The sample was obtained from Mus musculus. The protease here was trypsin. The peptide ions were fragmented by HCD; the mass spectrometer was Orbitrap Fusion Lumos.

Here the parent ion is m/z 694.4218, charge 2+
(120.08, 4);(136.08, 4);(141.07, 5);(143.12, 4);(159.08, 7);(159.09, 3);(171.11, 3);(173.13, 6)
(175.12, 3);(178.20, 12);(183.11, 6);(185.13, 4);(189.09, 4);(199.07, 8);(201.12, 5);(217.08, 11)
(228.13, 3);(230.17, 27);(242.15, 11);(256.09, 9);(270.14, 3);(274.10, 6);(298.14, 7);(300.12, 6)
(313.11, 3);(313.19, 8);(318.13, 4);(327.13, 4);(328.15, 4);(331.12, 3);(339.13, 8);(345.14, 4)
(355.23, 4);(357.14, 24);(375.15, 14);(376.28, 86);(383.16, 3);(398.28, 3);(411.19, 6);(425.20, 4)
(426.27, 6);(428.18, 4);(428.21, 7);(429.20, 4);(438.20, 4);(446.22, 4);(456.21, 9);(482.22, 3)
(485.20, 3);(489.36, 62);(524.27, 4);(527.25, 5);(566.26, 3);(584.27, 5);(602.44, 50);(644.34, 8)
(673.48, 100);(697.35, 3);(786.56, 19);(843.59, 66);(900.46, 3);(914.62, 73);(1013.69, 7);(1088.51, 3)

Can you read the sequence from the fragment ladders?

Given a precursor m/z of 694.4218 and a charge of 2+, the neutral mass equals 1386.829 Da.

Start at 19.018 (water plus a proton) and follow the y series from the C-terminus:
y1 376.28: +357.26 = K(+229.16)
y2 489.36: +113.08 = L/I
y3 602.44: +113.08 = L/I
y4 673.48: +71.04 = A
y5 786.56: +113.08 = L/I
y6 843.59: +57.03 = G
y7 914.62: +71.03 = A
y8 1013.69: +99.07 = V
What is left from the last y ion to MH+: 374.15 = an open gap

Series: b; read from: N-terminus; start: a proton (1.007):
b2 159.08: +158.07 = a mass that would fit A + S, or G + T
b3 274.10: +115.02 = D
b4 375.15: +101.05 = T

Reading, N- to C-terminus: <gap 158.07>DTVAGLALLK(+229.16) (unresolved stretches are given as masses). Leu and Ile weigh the same, so both are written L.

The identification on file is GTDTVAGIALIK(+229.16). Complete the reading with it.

Gap 158.07 -> GT (158.069)
Calculated mass 1386.829 Da; observed 1386.829 Da.

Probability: 0.99
Ion assignments: 376.28: y1, 489.36: y2, 602.44: y3, 673.48: y4, 786.56: y5, 843.59: y6, 914.62: y7, 1013.69: y8, 159.08: b2, 274.10: b3, 375.15: b4, 141.07: b2-H2O, 256.09: b3-H2O, 357.14: b4-H2O, 456.21: b5-H2O, 527.25: b6-H2O, 584.27: b7-H2O, 697.35: b8-H2O, 143.12: int(VA-CO), 171.11: int(VA), 173.13: int(TV-CO), 183.11: int(TV-H2O), 185.13: int(IA), 189.09: int(TD-CO), 199.07: int(TD-H2O), 201.12: int(TV), 217.08: int(TD), 228.13: int(VAG), 242.15: int(AGI), 300.12: int(TDT-H2O), 313.19: int(AGIA), 318.13: int(TDT), 355.23: int(GIAL), 230.17: whole tag